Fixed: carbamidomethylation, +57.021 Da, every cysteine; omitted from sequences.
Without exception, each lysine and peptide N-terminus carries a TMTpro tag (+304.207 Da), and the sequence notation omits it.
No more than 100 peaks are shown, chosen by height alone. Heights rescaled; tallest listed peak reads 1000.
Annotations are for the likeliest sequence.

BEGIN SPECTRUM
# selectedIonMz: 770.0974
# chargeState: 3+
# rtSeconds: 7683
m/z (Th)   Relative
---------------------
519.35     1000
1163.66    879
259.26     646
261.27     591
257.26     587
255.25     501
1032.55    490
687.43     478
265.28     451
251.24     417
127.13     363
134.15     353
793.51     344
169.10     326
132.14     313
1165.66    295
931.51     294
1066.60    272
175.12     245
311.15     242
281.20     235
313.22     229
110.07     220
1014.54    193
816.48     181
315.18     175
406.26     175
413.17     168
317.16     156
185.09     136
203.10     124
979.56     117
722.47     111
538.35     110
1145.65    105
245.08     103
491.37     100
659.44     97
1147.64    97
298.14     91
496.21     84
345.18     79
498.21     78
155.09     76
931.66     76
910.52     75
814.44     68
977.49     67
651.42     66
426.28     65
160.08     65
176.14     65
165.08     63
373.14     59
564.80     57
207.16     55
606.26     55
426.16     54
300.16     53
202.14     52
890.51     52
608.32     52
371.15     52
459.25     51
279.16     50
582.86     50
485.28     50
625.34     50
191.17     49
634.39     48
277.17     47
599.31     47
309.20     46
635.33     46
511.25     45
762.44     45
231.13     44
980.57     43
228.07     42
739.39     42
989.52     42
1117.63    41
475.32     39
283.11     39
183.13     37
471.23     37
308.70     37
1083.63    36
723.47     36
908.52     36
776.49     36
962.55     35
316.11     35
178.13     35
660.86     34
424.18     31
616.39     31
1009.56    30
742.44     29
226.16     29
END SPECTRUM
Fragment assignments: 175.12 = y1 | 538.35 = y4 | 651.42 = y5 | 722.47 = y6 | 793.51 = y7 | 908.52 = y8 | 979.56 = y9 | 1066.60 = y10 | 1163.66 = y11 | 406.26 = b1 | 519.35 = b2 | 616.39 = b3 | 687.43 = b4 | 816.48 = b5 | 931.51 = b6 | 1032.55 = b7 | 1145.65 = b8 | 776.49 = y7-NH3 | 890.51 = y8-H2O | 962.55 = y9-NH3 | 1014.54 = b7-H2O | 659.44 = a4 | 298.14 = int PAE | 371.15 = int PSAD | 110.07 = immonium H | 127.13 = reporter ion | 132.14 = reporter ion | 134.15 = reporter ion | 723.47 = y6 iso1 | 980.57 = y9 iso1
Interpretation: TIPAEDTLPSADAALILHR - almost certain, 99%
Calculated mass: 2307.2759 Da | Precursor error: -2.4 ppm | Bonds covered: 16 of 18 | Source protein: Alpha-mannosidase (Man2a2, G3IG18) | Precursor neutral mass: 2307.270 Da | Order taken from the database: I16-H18

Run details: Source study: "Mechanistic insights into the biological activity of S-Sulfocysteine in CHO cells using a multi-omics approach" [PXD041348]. Source species: Cricetulus griseus. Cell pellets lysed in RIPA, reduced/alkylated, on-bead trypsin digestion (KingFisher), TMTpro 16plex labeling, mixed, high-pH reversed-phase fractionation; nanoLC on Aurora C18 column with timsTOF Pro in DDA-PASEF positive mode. Experimental condition: run type: fraction series; strain: CHO-K1 GS; material: cells; extract: tryptic peptides, high pH reversed-phase fraction; fraction: fraction 2. Proteolysis: trypsin. MS used: timsTOF Pro.